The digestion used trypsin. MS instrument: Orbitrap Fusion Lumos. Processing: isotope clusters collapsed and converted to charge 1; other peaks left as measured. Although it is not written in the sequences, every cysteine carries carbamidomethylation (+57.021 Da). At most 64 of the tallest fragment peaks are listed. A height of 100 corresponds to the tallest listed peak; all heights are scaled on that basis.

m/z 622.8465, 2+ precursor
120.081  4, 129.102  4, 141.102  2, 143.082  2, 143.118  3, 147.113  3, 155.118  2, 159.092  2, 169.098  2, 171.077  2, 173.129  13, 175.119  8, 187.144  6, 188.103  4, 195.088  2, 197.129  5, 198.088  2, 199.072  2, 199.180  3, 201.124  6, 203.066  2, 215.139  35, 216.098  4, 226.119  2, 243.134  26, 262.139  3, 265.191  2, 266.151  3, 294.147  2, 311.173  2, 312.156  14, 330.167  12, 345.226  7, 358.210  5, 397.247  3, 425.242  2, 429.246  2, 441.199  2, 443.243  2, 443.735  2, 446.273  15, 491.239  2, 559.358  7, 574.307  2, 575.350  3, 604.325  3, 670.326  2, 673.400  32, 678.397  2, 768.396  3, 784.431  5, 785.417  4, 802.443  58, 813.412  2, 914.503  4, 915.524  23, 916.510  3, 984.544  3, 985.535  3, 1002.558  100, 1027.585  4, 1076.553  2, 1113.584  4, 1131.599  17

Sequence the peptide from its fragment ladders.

Precursor m/z 622.8465, charge 2+, neutral mass 1243.678 Da.

y series, C-terminal residue first, counted from water plus a proton (19.018):
y1 175.119: +156.101 = R
y3 345.226: +170.107 = maybe A + V, or G + L/I; order not shown
y4 446.273: +101.047 = T
y5 559.358: +113.085 = L/I
y6 673.400: +114.042 = N
y7 802.443: +129.043 = E
y8 915.524: +113.081 = L/I
y9 1002.558: +87.034 = S
y10 1131.599: +129.041 = E
From: last y ion; to: whole peptide (MH+); difference: 113.09 = L/I

b ladder, read from the N-terminal end, beginning with a proton (1.007):
b2 243.134: +242.127 = maybe E + L/I, or K + N; order not shown
b3 330.167: +87.033 = S

So far the sequence reads LESLENLT[170.107]R, with masses in place of the unread parts. Read L as L or I.

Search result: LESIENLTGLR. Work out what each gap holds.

170.107: GL, 170.106 by calculation
Whole peptide: calculated 1243.677 Da, measured 1243.678.

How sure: secure, 99%
Fragment assignments: 173.129 (int. SI-CO), 175.119 (y1), 201.124 (int. SI), 215.139 (a2), 243.134 (b2), 312.156 (b3-H2O), 330.167 (b3), 345.226 (y3), 425.242 (b4-H2O), 429.246 (y4-NH3), 446.273 (y4), 559.358 (y5), 673.400 (y6), 784.431 (y7-H2O), 785.417 (y7-NH3), 802.443 (y7), 915.524 (y8), 984.544 (y9-H2O), 985.535 (y9-NH3), 1002.558 (y9), 1113.584 (y10-H2O), 1131.599 (y10)